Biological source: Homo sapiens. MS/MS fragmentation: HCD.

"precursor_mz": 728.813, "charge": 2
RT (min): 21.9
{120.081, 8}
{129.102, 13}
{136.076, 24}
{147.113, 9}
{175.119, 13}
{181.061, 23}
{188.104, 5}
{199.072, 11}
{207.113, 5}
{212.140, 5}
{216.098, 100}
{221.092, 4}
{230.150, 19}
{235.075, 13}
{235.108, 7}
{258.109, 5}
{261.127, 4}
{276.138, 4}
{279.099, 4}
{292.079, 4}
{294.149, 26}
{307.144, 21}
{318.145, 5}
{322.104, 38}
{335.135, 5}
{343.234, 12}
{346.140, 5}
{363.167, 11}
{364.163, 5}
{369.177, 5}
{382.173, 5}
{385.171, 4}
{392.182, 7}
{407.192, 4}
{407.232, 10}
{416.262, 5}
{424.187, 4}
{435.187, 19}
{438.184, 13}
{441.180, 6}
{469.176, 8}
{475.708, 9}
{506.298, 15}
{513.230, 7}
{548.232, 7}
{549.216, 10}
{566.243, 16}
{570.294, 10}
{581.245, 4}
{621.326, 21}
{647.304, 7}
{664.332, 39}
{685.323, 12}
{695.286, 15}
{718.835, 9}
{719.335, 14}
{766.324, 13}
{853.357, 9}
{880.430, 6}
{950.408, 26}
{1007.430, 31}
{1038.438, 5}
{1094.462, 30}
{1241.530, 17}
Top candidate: SQFSGPSAEQMC(+57.02)K
Reliability: 99%
Other contenders: n/a
Modified residues: carbamidomethylation on C12 | Calculated monoisotopic mass: 1455.6122 Da | Source protein: Rho guanine nucleotide exchange factor 2 (ARHGEF2, Q92974) | Organism: Homo sapiens
Ion assignments:
- 147.113: y1 +K
- 307.144: y2 +C(+57.02)
- 438.184: y3 +M
- 566.243: y4 +Q
- 695.286: y5 +E
- 766.324: y6 +A
- 853.357: y7 +S
- 950.408: y8 +P
- 475.708: y8^2
- 1007.430: y9 +G
- 1094.462: y10 +S
- 1241.530: y11 +F
- 216.098: b2 +SQ
- 363.167: b3 +F
- 129.102: y1-H2O
- 548.232: y4-H2O
- 549.216: y4-NH3
- 199.072: b2-NH3
- 346.140: b3-NH3
- 188.104: a2
- 207.113: internal-FS-CO
- 235.108: internal-FS
- 258.109: internal-EQ
- 292.079: internal-MC(+57.02)
- 385.171: internal-PSAE
- 513.230: internal-PSAEQ
- 120.081: imm. F